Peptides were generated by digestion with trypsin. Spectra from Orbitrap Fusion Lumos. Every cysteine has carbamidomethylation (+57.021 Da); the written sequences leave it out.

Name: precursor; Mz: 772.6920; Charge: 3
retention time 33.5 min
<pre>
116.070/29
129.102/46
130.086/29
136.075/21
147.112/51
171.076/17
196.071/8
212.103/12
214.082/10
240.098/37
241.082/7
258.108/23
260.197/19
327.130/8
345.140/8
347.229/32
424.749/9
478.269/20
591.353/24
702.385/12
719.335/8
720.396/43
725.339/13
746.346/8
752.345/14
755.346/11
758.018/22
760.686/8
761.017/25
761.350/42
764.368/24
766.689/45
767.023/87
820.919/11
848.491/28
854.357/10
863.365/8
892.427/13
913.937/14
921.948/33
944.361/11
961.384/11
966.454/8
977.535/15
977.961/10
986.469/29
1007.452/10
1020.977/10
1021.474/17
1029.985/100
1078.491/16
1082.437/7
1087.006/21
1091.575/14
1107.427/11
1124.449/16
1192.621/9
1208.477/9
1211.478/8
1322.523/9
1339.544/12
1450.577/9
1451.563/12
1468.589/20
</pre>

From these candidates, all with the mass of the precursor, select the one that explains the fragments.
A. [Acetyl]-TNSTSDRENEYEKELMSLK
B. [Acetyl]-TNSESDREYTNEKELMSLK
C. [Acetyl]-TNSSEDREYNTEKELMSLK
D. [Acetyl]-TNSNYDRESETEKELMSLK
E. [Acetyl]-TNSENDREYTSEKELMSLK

Option B: [Acetyl]-TNSESDREYTNEKELMSLK. Matching the b and y ions to the spectrum gives 18 for A, 23 for B, 21 for C, 17 for D and 18 for E.

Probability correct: 90%
Fragment annotation: 1029.985 (y17^2); 767.023 (precursor-17^3); 147.112 (y1); 129.102 (y1-18); 766.689 (precursor-18^3); 720.396 (y6); 240.098 (b2-18); 921.948 (y15^2); 347.229 (y3); 116.070 (a1); 130.086 (y1-17); 986.469 (y16^2); 848.491 (y7); 591.353 (y5); 258.108 (b2); 1087.006 (y18^2); 136.075 (Y immonium); 478.269 (y4); 1468.589 (b12); 260.197 (y2); 1021.474 (y17-17^2); 1078.491 (y18-17^2); 1124.449 (b9); 977.535 (y8); 1091.575 (y9); 1339.544 (b11); 1451.563 (b12-17); 702.385 (y6-18); 961.384 (b8); 1107.427 (b9-17); 820.919 (y13^2); 944.361 (b8-17); 977.961 (y16-17^2); 1020.977 (y17-18^2); 854.357 (b14-18^2); 1192.621 (y10); 1208.477 (b10-17); 1322.523 (b11-17); 424.749 (y7^2); 1450.577 (b12-18); 327.130 (b3-18); 345.140 (b3); 863.365 (b14^2); 241.082 (b2-17)